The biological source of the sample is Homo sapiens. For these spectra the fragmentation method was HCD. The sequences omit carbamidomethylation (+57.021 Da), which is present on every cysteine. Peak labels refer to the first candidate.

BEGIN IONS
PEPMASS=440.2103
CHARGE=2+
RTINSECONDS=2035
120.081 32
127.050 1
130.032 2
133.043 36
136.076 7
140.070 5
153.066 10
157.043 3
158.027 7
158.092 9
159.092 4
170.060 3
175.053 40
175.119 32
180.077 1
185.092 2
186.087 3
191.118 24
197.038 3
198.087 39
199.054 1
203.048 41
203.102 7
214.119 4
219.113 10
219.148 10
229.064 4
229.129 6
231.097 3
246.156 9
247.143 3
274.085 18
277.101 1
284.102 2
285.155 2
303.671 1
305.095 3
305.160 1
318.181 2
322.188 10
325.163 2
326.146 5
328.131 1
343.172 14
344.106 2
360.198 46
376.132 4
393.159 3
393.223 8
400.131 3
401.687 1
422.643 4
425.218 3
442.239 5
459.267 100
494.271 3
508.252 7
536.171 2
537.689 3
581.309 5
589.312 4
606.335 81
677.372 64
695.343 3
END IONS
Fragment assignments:
Imm-F 120.081
Imm-C(cam) 133.043
y1-17 158.092
a1 175.053
y1 175.119
int NA 186.087
int AF-28 191.118
b1 203.048
int VN 214.119
int AF 219.113
int FV-28 219.148
y2-17 229.129
y2 246.156
int FV 247.143
b2 274.085
int VNA 285.155
y5(2+) 303.671
int AFV 318.181
y3-17 343.172
y3 360.198
a3 393.159
y4-17 442.239
y4 459.267
y5-17 589.312
y5 606.335
y6 677.372
Peptide matches:
  [+42.0106]-CAFVNAR - very high
Precursor error: -0.9 ppm | Explained intensity: 77% | Bond coverage: 6 of 6 | Precursor neutral mass: 878.406 Da